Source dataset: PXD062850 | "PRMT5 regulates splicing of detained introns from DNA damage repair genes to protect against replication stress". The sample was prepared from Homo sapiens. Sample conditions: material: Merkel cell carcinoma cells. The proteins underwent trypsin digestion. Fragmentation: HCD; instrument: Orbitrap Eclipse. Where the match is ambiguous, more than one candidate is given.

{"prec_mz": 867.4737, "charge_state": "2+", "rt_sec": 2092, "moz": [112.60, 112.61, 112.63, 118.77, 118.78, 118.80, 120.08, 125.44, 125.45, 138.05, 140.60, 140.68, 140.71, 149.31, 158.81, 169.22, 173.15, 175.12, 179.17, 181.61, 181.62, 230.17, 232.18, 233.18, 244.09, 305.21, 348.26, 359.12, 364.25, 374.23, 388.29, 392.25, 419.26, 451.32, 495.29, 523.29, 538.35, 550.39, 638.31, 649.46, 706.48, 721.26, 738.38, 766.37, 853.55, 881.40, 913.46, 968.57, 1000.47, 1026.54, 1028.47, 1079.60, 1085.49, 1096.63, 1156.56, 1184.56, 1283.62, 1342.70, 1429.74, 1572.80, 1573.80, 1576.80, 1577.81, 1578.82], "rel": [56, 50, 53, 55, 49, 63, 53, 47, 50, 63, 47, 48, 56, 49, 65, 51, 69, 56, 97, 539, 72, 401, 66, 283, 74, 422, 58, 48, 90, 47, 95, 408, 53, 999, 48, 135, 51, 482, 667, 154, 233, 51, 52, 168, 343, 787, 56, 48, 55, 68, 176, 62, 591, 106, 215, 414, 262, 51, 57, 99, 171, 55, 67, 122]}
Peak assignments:
* 451.32 = y1+
* 550.39 = y2+
* 649.46 = y3+
* 706.48 = y4+
* 853.55 = y5+
* 968.57 = y6+
* 1096.63 = y7+
* 1342.70 = y9+
* 392.25 = b1+
* 523.29 = b2+
* 638.31 = b3+
* 766.37 = b4+
* 881.40 = b5+
* 1028.47 = b6+
* 1085.49 = b7+
* 1184.56 = b8+
* 1283.62 = b9+
* 1079.60 = y7-NH3+
* 364.25 = a1+
* 495.29 = a2+
* 738.38 = a4+
* 1000.47 = a6+
* 1156.56 = a8+
* 244.09 = internal DQ
* 359.12 = internal DQD
* 120.08 = F immonium
* 305.21 = whole tag
Best candidate: (+304.21)-SMDQDFGVVK(+304.21) - near certain
Modified residues: a TMTpro tag on the N-terminus and a TMTpro tag on K10
Calculated mass: 1732.9315 Da
Error: +0.8 ppm
Matched intensity: 67%
Cleavages seen: 9 of 9
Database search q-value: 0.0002
Observed mass: 1732.933 Da
Stretches of unproven order: none